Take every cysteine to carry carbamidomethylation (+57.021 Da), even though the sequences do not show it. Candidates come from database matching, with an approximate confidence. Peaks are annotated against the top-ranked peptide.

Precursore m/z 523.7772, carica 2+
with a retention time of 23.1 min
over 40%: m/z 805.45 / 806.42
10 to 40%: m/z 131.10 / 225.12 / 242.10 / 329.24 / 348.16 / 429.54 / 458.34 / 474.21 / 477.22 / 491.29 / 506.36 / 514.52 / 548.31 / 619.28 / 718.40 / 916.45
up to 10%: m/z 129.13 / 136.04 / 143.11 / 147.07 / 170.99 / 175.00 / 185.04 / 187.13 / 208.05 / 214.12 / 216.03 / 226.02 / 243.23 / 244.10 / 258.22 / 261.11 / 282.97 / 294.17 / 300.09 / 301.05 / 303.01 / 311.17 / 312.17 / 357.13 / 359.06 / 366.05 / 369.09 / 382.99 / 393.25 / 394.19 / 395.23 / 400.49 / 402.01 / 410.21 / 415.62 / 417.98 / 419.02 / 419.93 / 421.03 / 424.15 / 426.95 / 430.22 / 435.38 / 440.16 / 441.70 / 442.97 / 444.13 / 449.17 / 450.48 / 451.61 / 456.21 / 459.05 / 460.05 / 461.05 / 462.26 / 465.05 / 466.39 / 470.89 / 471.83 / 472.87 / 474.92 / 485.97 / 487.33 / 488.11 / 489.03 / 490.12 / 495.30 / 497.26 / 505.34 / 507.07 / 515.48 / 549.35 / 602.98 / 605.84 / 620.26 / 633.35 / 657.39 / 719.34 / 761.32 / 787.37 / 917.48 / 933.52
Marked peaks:
* 129.13 = y1-18
* 147.07 = y1
* 214.12 = a2
* 225.12 = b2-17
* 242.10 = b2
* 244.10 = y2-17
* 261.11 = y2
* 301.05 = a3 or y6-18^2
* 311.17 = b3-18
* 329.24 = b3
* 348.16 = y3
* 410.21 = b4-18
* 458.34 = y9-18^2
* 477.22 = y4
* 548.31 = y5
* 549.35 = y5 13C
* 619.28 = y6
* 620.26 = y6 13C
* 718.40 = y7
* 787.37 = y8-18
* 805.45 = y8
* 806.42 = y8 13C
* 916.45 = y9-17
* 917.48 = y9-17 13C
* 933.52 = y9
Proposed sequence: LQSVAAESNK
Confidence: secure
Formula: C43H75N13O17 | Error: -0.5 ppm | Share of listed intensity explained: 48% | Bond coverage: 9 of 9 | Order not fixed by the main ion series: none

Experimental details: The proteins underwent trypsin digestion. The fragmentation method was HCD, and the measurements were made on Orbitrap Fusion. The fragment scans are low resolution (about ±0.5 m/z).